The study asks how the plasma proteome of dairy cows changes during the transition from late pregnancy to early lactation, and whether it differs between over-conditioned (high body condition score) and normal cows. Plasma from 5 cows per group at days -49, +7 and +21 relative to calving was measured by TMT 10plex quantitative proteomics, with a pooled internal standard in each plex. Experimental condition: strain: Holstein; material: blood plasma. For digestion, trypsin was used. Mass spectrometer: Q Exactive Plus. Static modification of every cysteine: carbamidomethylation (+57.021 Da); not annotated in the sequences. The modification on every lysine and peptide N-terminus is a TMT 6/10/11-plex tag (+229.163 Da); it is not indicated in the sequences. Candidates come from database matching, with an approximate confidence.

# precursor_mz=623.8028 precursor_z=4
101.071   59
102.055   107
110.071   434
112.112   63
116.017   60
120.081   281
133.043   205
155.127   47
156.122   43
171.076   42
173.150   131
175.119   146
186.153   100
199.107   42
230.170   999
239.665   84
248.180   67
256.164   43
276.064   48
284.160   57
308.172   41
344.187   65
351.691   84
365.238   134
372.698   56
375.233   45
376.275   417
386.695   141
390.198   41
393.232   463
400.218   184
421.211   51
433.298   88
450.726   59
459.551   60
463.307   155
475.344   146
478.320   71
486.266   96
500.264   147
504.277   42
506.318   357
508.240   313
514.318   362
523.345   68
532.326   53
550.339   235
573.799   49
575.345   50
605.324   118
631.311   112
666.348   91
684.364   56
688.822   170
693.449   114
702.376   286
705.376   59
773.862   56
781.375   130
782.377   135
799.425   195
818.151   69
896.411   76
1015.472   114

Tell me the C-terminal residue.
R (arginine).

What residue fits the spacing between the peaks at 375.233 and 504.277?
That is a gap of 129.044, so it matches glutamate (E) (residue mass 129.043).

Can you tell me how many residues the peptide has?
19 residues in total.

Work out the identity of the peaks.
  102.055 imm(E)
  110.071 imm(H)
  120.081 imm(F)
  175.119 y1
  230.170 intact tag
  351.691 y6 2+
  375.233 y3
  400.218 y7 2+
  421.211 b8 3+
  459.551 b9 3+
  486.266 y4-H2O
  500.264 b6 2+
  504.277 y4
  573.799 b7 2+
  605.324 y5
  631.311 b8 2+
  684.364 y6-H2O
  688.822 b9 2+
  702.376 y6
  773.862 b11-H2O 2+
  799.425 y7

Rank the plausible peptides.
N(deam)RDFVHFDDTSEPPTETVR
Reliability: fairly confident

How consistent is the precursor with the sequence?
Since the calculated m/z is 623.8027, the error works out to +0.1 ppm.

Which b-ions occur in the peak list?
b6, b7, b8 and b9.